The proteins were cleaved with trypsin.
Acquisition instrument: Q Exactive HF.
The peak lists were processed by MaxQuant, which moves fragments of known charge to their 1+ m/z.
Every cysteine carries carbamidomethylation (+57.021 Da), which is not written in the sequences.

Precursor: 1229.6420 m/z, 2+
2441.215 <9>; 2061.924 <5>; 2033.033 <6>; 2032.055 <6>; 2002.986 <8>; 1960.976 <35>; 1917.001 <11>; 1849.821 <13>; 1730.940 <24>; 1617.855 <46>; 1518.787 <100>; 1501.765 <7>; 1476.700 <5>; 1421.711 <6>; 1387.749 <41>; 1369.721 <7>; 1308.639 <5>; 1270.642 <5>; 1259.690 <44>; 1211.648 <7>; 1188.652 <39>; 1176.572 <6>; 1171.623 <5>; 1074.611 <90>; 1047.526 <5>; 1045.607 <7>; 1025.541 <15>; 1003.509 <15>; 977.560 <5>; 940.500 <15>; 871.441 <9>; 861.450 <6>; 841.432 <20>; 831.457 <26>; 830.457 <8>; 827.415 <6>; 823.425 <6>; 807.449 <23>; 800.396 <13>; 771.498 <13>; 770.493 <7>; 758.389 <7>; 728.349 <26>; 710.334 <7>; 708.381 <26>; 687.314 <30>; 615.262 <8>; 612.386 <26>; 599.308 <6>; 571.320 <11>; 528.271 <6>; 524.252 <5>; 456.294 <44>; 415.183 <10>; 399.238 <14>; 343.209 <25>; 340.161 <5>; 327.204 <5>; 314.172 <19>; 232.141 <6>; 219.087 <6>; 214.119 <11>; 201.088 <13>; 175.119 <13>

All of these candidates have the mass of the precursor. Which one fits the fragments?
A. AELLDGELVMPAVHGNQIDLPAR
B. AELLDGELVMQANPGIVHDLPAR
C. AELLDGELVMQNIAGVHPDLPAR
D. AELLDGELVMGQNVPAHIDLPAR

It's B: AELLDGELVMQANPGIVHDLPAR. The b and y ion matches total 17 for A, 24 for B, 18 for C and 17 for D.

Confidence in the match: almost certain, 99%
Fragment ions: 175.119: y1 | 201.088: b2 | 314.172: b3 | 340.161: internal-ANPG | 343.209: y3 | 415.183: internal-LDGE | 456.294: y4 | 571.320: y5 | 599.308: b6 | 708.381: y6 | 710.334: b7-H2O | 728.349: b7 | 807.449: y7 | 823.425: b8-H2O | 841.432: b8 | 940.500: b9 | 977.560: y9 | 1074.611: y10 | 1171.623: y11-NH3 | 1188.652: y11 | 1259.690: y12 | 1270.642: b12 | 1387.749: y13 | 1501.765: y14-NH3 | 1518.787: y14 | 1617.855: y15 | 1730.940: y16 | 1917.001: y18 | 2002.986: b19 | 2032.055: y19